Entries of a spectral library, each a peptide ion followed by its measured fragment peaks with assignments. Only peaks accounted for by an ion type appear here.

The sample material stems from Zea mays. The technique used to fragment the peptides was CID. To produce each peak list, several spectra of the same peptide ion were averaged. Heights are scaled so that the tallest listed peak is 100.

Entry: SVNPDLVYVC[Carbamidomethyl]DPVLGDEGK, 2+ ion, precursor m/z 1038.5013
301.148 12 b3
505.217 32 y5
608.294 19 b6-H2O
609.285 15 b6-NH3
618.302 25 y6
626.305 54 b6
707.364 45 b7-H2O
725.372 100 b7
814.422 39 y8
870.421 23 b8-H2O
929.451 19 y9
945.440 52 y17++
969.491 12 b9-H2O
987.502 39 b9
1029.484 17 parent-H2O++
1089.475 59 y10
1188.543 32 y11
1351.604 50 y12
1450.670 16 y13
1451.675 19 y13 isotope
Reliability: 0.99

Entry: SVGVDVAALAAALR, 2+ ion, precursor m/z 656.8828
244.121 15 b3
272.122 4 internal-GVD
343.188 12 b4
430.223 5 a5
430.268 19 y4
440.204 17 b5-H2O
458.214 19 b5
501.305 38 y5
539.271 15 b6-H2O
557.282 6 b6
600.323 5 a7
610.310 12 b7-H2O
614.390 34 y6
615.385 5 y6 isotope
628.322 10 b7
671.362 4 a8
681.343 4 b8-H2O
685.425 76 y7
699.365 4 b8
756.461 100 y8
855.526 27 y9
865.453 5 b10-H2O
970.555 80 y10
1126.640 24 y12
Reliability: 0.99